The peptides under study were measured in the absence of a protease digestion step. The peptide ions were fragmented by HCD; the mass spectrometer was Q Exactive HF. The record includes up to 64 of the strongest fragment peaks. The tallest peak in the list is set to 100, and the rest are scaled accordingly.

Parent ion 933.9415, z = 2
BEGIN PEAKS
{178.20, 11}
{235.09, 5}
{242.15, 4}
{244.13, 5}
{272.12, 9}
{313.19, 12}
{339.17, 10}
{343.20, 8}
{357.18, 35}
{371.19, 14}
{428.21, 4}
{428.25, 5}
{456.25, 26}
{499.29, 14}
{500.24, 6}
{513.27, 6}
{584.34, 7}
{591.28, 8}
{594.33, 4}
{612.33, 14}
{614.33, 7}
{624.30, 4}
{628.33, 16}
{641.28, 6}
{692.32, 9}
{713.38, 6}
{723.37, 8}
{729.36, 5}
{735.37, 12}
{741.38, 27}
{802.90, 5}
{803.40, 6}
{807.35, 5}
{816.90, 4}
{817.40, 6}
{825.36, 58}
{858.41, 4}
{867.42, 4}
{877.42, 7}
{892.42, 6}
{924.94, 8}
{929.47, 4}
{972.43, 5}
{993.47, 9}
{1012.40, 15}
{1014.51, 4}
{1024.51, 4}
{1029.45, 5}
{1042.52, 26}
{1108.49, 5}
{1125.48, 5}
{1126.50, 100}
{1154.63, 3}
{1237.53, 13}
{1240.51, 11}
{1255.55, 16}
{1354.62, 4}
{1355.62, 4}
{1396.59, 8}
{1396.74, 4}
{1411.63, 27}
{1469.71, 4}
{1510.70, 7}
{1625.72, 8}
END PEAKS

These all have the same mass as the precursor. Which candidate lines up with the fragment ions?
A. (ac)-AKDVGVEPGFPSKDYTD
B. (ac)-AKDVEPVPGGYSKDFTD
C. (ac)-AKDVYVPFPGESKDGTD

The answer is A, (ac)-AKDVGVEPGFPSKDYTD. b and y ions matched to peaks: 23 for A, 10 for B and 10 for C.

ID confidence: 0.99
Fragment assignments:
235.09  y2
242.15  b2
244.13  int(KD)
272.12  int(DVG)
313.19  int(PSK)
339.17  b3-H2O
343.20  int(KDV)
357.18  b3
371.19  int(DVGV)
428.21  int(PSKD)
428.25  a4
456.25  b4
513.27  b5
584.34  a6
591.28  int(PSKDY)
594.33  b6-H2O
612.33  b6
614.33  int(PGFPSK)
641.28  y5
692.32  int(PSKDYT)
713.38  a7
723.37  b7-H2O
735.37  b14²⁺
741.38  b7
807.35  y7-H2O
816.90  b15²⁺
817.40  b15²⁺ 13C
825.36  y7
867.42  b16²⁺
877.42  y16²⁺
924.94  parent-H2O²⁺
972.43  y8
1024.51  b10-H2O
1029.45  y9
1042.52  b10
1108.49  y10-H2O
1126.50  y10
1237.53  y11-H2O
1255.55  y11
1354.62  y12
1355.62  y12 13C
1411.63  y13
1469.71  b14
1510.70  y14
1625.72  y15